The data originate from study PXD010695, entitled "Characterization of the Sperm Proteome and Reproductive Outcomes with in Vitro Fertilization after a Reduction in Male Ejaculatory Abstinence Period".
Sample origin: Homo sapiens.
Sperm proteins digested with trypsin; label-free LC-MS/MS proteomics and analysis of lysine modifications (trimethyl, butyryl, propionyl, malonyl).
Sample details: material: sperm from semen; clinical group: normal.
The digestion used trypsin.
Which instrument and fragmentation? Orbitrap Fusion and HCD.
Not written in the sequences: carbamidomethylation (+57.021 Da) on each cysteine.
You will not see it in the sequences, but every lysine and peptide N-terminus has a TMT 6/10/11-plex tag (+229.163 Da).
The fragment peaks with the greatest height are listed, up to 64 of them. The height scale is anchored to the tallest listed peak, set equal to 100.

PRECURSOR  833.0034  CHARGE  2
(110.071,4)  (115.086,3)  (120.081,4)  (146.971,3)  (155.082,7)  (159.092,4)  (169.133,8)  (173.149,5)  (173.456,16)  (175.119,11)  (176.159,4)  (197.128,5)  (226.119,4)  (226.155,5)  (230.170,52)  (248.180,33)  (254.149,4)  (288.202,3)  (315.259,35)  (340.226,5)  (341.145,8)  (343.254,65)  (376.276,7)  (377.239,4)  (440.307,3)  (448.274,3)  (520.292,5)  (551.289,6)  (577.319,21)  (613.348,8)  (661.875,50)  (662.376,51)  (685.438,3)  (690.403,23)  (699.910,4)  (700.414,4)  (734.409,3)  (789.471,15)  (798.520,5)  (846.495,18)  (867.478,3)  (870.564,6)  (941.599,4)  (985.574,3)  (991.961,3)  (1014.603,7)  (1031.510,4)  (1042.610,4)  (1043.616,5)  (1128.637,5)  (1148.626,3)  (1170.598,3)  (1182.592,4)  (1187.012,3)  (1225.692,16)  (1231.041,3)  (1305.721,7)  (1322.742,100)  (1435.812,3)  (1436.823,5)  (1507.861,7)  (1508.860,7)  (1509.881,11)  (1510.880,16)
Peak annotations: {"y1 +R": 175.12, "y2 +L": 288.20, "y6": 685.44, "y7 +L": 798.52, "y9 +SE": 1014.60, "y10 +N": 1128.64, "y11 +P": 1225.69, "y11^2": 613.35, "y12 +P": 1322.74, "y12^2": 661.88, "b1 +L": 343.25, "b2 +P": 440.31, "b6": 867.48, "y12-NH3": 1305.72, "a1": 315.26, "whole tag": 230.17, "y12^2 13C": 662.38}
Top hit: LPPNSELVQAVLR
Confidence: good
Modified residues: only the fixed ones | Molecular formula: C72[13C]4H130N19[15N]O21 | Calculated mass: 1663.9824 Da | Cleavages seen: 8 of 12 | Neutral mass: 1663.992 Da